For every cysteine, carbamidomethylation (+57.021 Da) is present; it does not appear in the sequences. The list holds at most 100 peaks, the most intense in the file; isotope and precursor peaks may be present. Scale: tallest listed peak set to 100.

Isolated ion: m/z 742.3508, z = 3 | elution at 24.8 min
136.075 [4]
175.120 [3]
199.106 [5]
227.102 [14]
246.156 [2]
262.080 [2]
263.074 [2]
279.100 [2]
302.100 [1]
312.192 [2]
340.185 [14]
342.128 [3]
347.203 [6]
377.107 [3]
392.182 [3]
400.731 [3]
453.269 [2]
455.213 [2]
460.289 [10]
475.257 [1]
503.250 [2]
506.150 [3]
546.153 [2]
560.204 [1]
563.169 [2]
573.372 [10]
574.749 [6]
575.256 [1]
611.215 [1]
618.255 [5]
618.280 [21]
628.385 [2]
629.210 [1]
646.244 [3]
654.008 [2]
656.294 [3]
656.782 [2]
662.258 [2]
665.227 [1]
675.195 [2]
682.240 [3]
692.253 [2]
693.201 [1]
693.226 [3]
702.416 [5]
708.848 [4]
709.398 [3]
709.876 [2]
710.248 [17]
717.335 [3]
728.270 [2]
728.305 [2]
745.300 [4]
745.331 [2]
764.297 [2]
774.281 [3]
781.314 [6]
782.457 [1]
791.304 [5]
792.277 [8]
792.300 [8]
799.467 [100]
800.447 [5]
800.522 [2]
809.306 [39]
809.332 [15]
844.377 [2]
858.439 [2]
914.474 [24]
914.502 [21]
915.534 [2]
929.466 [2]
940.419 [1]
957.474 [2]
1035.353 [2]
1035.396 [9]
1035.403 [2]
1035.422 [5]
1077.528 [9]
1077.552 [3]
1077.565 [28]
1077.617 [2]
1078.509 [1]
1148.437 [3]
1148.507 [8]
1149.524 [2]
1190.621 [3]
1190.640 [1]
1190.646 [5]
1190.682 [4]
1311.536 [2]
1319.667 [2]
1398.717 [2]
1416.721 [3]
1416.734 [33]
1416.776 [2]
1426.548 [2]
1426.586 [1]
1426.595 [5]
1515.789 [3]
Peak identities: 136.075 Imm-Y, 175.120 y1+, 199.106 int. PE-CO, 227.102 int. PE, 246.156 y2+, 262.080 b2+, 279.100 int. YD, 302.100 int. DEG, 340.185 int. PEL, 342.128 int. DPE, 347.203 y3+, 377.107 b3+, 392.182 int. LYD, 453.269 int. PEIL, 455.213 int. DPEI, 460.289 y4+, 503.250 int. PELY, 506.150 b4+, 546.153 b5-NH3+, 563.169 b5+, 573.372 y5+, 618.280 int. PELYD, 646.244 b6-CH4SO+, 682.240 a6+, 692.253 b6-H2O+, 693.226 b6-NH3+, 702.416 y6+, 708.848 y12++, 710.248 b6+, 781.314 a7+, 782.457 y7-NH3+, 791.304 b7-H2O+, 792.277 b7-NH3+, 799.467 y7+, 809.306 b7+, 914.502 y8+, 1035.403 b9+, 1077.552 y9+, 1148.507 b10+, 1149.524 b10+ 13C, 1190.640 y10+, 1311.536 b11+, 1319.667 y11+, 1398.717 y12-H2O+, 1416.734 y12+, 1426.586 b12+, 1515.789 y13+
Possible peptides:
1. NM[Oxidation]DEGFVPELYDPEILTAR 0.99
PTMs: oxidation on M2
Bonds covered: 17 of 18
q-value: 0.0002
Observed mass: 2224.031 Da
Residues the ladder does not order: N1-M2

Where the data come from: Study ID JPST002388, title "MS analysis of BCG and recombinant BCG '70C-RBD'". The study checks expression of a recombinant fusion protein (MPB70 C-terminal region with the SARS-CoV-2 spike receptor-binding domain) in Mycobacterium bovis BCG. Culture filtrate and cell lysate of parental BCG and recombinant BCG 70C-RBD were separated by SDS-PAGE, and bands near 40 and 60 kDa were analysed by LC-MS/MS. Experimental condition: organism: Mycobacterium bovis BCG; medium: Sauton medium; extract: SDS-PAGE gel band, in-gel trypsin digest. The enzyme used for digestion was trypsin. The measurements were made on TripleTOF 5600.